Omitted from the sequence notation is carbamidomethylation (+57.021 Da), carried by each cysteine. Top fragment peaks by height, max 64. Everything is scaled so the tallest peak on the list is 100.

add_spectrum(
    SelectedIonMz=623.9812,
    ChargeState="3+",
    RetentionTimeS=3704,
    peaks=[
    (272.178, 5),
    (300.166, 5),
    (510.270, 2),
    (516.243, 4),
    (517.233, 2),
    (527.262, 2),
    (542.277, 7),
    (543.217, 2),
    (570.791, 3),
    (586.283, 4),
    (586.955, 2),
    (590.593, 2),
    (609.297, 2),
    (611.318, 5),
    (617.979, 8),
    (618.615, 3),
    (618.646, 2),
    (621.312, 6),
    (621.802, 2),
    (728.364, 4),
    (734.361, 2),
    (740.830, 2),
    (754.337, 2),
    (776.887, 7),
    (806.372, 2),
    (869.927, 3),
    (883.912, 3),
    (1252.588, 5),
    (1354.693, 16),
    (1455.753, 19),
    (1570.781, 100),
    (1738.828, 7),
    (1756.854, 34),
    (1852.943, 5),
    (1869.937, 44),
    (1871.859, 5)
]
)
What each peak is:
* 272.18 = a2
* 300.17 = b2
* 516.24 = b4
* 527.26 = b9++
* 542.28 = y10++
* 570.79 = y11++
* 611.32 = b5-H2O
* 617.98 = precursor-H2O+++
* 621.31 = y12++
* 728.36 = y14++
* 776.89 = y15-H2O++
* 869.93 = y16-H2O++
* 1252.59 = b11
* 1354.69 = y13
* 1455.75 = y14
* 1570.78 = y15
* 1738.83 = y16-H2O
* 1756.85 = y16
* 1869.94 = precursor
Leading candidate: LWDTLTGHEAQAAESLK (high)
Modified residues: none | Precursor error: -2.7 ppm | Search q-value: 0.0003 | Order taken from the database: H8-E9, A10-Q11, A12-K17

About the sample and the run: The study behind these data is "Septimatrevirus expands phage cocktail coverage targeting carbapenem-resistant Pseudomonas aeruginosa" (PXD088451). For digestion, trypsin was used. Spectra were acquired on timsTOF HT.